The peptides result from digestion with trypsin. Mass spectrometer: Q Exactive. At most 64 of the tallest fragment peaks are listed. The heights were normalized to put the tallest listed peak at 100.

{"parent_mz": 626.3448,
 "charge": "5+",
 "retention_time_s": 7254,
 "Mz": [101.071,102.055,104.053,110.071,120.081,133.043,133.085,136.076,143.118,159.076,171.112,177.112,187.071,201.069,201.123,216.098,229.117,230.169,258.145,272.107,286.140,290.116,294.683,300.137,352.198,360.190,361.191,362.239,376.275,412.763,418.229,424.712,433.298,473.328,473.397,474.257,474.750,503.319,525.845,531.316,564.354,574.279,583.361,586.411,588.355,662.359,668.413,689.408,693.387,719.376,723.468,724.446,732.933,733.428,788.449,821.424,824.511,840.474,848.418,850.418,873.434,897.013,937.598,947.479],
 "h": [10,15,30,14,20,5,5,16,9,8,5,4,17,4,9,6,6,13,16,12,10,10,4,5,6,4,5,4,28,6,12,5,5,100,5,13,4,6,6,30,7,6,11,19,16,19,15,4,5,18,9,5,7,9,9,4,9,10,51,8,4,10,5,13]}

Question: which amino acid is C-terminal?
K, that is, lysine.

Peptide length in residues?
Residues: 25.

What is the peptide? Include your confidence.
(tmt)-GMLMGEVMSAVLSQEGIDILTHLPK(tmt) (prob. 0.99)

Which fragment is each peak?
imm. Q = 101.071; imm. E = 102.055; imm. M = 104.053; imm. H = 110.071; int(AV-CO) = 143.118; int(SA) = 159.076; int(AV) = 171.112; int(GE) = 187.071; int(LS) = 201.123; int(SQ) = 216.098; int(EV) = 229.117; whole tag = 230.169; int(SAV) = 258.145; int(MSA-H2O) = 272.107; int(GEV) = 286.140; int(MSA) = 290.116; int(LTH) = 352.198; y4²⁺ = 362.239; y1 = 376.275; y5²⁺ = 412.763; b2 = 418.229; y2 = 473.328; a3 = 503.319; y7²⁺ = 525.845; b3 = 531.316; y8²⁺ = 583.361; y3 = 586.411; b4 = 662.359; y10²⁺ = 668.413; b5 = 719.376; y4 = 723.468; y11²⁺ = 732.933; y12-NH3²⁺ = 788.449; y5 = 824.511; y13²⁺ = 840.474; b6 = 848.418; y14²⁺ = 897.013; y6 = 937.598; b7 = 947.479

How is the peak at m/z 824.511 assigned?
m/z 824.511, ion y5, the last 5 residues (THLPK), charge 1+.